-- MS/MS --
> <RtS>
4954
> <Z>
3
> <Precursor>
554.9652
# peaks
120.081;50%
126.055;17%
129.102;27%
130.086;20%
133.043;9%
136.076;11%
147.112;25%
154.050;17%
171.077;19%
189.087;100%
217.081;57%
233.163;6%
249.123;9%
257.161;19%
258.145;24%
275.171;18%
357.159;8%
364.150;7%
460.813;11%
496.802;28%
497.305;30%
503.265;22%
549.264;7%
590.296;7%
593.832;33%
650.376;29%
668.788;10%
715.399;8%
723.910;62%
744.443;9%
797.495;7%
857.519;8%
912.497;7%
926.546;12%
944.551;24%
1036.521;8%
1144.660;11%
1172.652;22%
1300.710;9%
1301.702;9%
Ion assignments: {"147.112": "y1 +K", "275.171": "y2 +Q", "503.265": "y4 +PM", "590.296": "y5 +S", "593.832": "y10^2", "650.376": "y11^2 +I", "723.910": "y12^2 +F", "217.081": "b2 +SE", "364.150": "b3 +F", "129.102": "y1-H2O", "130.086": "y1-NH3", "257.161": "y2-H2O", "258.145": "y2-NH3", "715.399": "y12-NH3^2", "189.087": "a2", "357.159": "int PMQ", "120.081": "immonium F"}
Proposed sequence: SEFIVRVELSPMQK
Reliability: near certain
Could also be: none
Error: -4.4 ppm
Bond coverage: 7 of 13
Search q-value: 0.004
Protein match: Chromodomain-helicase-DNA-binding protein Mi-2 homolog isoform X1 (LOC113504594, A0A7E5WPT3)
Protein positions: 975-988
Taxon: Trichoplusia ni
Neutral mass: 1661.874 Da

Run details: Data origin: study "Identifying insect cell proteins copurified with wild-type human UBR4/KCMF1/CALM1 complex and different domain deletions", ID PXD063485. Organism of origin: Trichoplusia ni. The peptides result from digestion with trypsin. Acquisition details: instrument Orbitrap Exploris 480, fragmentation HCD.